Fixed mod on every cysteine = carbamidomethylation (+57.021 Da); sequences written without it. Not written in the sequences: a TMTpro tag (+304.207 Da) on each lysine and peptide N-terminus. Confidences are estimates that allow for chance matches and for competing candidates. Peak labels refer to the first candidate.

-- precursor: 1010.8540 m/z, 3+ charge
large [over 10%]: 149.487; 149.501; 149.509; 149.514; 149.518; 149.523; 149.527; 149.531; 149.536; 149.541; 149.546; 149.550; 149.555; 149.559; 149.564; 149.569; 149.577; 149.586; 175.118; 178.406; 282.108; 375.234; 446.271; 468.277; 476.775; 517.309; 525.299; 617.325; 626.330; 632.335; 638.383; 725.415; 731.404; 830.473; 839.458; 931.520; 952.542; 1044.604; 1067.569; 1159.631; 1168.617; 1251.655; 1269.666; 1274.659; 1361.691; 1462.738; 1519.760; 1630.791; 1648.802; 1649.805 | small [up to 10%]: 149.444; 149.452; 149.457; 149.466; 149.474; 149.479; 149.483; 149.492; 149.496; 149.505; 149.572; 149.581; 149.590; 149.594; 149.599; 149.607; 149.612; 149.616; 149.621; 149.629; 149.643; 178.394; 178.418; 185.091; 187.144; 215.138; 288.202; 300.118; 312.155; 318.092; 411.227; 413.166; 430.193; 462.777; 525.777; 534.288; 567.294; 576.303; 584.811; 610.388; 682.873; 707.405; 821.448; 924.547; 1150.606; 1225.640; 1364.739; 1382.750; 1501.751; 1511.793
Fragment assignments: y1 +R (175.118), y2 +L (288.202), y3 +S (375.234), y4 +A (446.271), y5 +A (517.309), y6 +D (632.335), y7 +V (731.404), y8 +V (830.473), y9 +T (931.520), y10 +L (1044.604), y11 +D (1159.631), y12 +D (1274.659), y13 +S (1361.691), y14 +T (1462.738), y15 +G (1519.760), y16 +E (1648.802), b1 +Y (468.277), b2 +G (525.299), b3 +I (638.383), b4 +S (725.415), b5 +N (839.458), b6 +I (952.542), b7 +D (1067.569), b8 +T (1168.617), b9 +T (1269.666), b10 +I (1382.750), b11 +E (1511.793), y15-H2O (1501.751), y16-H2O (1630.791), b4-H2O (707.405), b5-H2O (821.448), b8-H2O (1150.606), b9-H2O (1251.655), b10-H2O (1364.739), a3 (610.388), a6 (924.547), int. TI-CO (187.144), int. TI (215.138), int. SDD (318.092), int. SNID (430.193), y16 isotope (1649.805)
Putative peptide: YGISNIDTTIEGTSDDLTVVDAASLR - confident
Chemical formula: C123[13C]7H213N31[15N]2O49
Precursor mass error: +1.2 ppm
Bond coverage: 25 of 25
From protein: Mitochondrial fission factor (MFF, Q9GZY8)
Organism: Homo sapiens
Neutral mass: 3029.540 Da
Stretches of unproven order: none

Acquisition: The sample material stems from Homo sapiens. The study tests whether degrading MDM2 (KTX-049, KT-253) activates p53 more potently than inhibiting it (DS-3032) in Merkel cell carcinoma. In this dataset, virus-positive MCC cell lines MKL-1 and WaGa were treated in triplicate with DMSO, KTX-049 or DS-3032 for 1 or 24 h. Their proteomes were profiled by TMT multiplexing, with each run being one fraction of a cell-line plex. Protein cleavage by trypsin. Mass spectrometer Orbitrap Fusion Lumos, fragmentation HCD.